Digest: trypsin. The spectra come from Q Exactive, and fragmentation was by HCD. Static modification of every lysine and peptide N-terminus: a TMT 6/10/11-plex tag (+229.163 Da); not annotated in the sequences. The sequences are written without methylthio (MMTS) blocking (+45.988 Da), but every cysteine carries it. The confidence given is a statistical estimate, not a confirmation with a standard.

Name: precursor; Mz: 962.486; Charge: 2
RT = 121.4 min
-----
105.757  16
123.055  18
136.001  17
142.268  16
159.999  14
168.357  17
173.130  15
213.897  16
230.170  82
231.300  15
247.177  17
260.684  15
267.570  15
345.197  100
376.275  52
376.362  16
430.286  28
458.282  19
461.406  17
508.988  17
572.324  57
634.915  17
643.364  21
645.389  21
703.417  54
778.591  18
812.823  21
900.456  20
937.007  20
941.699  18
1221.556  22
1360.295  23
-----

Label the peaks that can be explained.
230.170 [whole tag]; 345.197 [b(1)]; 376.275 [y(1)]; 430.286 [a(2)]; 458.282 [b(2)]; 572.324 [b(3)]; 643.364 [b(4)]; 703.417 [y(4)]; 1221.556 [b(9)]

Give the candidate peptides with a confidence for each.
  DINAYNGDEPTEK - firm

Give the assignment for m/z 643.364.
For m/z 643.364, the assignment is b(4): the first 4 residues (DINA), charge 1+.

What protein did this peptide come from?
Peroxiredoxin-6 (PRDX6, A0A5F9DUR5), residues 85 to 97.